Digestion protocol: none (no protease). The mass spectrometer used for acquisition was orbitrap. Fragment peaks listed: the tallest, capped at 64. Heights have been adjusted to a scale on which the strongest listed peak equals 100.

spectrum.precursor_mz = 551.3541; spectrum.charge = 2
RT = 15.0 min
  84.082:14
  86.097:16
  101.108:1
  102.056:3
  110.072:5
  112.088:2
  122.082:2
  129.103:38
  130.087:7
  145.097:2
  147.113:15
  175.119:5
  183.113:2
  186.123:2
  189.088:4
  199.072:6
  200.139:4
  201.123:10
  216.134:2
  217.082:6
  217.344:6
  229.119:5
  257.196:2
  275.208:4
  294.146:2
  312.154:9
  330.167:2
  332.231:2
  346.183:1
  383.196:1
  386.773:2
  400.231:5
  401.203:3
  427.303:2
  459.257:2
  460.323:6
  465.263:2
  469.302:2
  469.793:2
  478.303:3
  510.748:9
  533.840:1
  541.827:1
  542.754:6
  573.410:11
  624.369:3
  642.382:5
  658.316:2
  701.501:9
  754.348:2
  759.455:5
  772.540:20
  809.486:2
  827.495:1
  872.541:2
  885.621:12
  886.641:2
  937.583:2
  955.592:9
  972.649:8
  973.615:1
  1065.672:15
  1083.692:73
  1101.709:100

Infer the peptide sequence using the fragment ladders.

Neutral precursor mass: 1100.694 Da, from m/z 551.3541 at charge 2+.

Reading from the C-terminal end, the y series starts at water plus a proton (19.018):
y1 147.113: +128.095 = K
y2 275.208: +128.095 = K
y4 460.323: +185.115 = a gap consistent with G + K
y5 573.410: +113.087 = L/I
y6 701.501: +128.091 = K
y7 772.540: +71.039 = A
y8 885.621: +113.081 = L/I
y9 972.649: +87.028 = S
What remains between the final y ion and the whole peptide (MH+)? 129.05 = E

b ladder as read from the N-terminus, with a proton (1.007) as the base:
b2 217.082: +216.075 = a gap consistent with C + L/I, or D + T, or E + S
b3 330.167: +113.085 = L/I
b4 401.203: +71.036 = A
b6 642.382: +241.179 = a gap consistent with K + L/I
b8 827.495: +185.113 = a gap consistent with G + K
b9 955.592: +128.097 = K
Remainder from the last b ion to MH+ minus water: 128.10 = K

Reading, N- to C-terminus: ESLAKL<185.113>KK (unresolved stretches are given as masses). Each L may be isoleucine.

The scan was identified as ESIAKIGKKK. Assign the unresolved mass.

GK weighs 185.116, for the gap of 185.113.
Calculated mass 1100.692 Da; observed 1100.694 Da.

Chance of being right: 99%
Fragment matches: 129.10 = y1-H2O, 772.54 = y7, 86.10 = imm(L/I), 147.11 = y1, 84.08 = imm(K-NH3), 885.62 = y8, 573.41 = y5, 955.59 = b9, 701.50 = y6, 312.15 = b3-H2O, 972.65 = y9, 130.09 = y1-NH3, 199.07 = b2-H2O, 460.32 = y4, 217.08 = b2, 642.38 = b6, 275.21 = y2, 189.09 = a2, 478.30 = b9^2, 401.20 = b4, 102.06 = a1, 624.37 = b6-H2O, 809.49 = b8-H2O, 330.17 = b3, 937.58 = b9-H2O, 427.30 = internal-KIGK, 386.77 = y7^2, 257.20 = y2-H2O, 469.79 = b9-NH3^2, 469.30 = b9-H2O^2, 101.11 = imm(K), 383.20 = b4-H2O, 827.50 = b8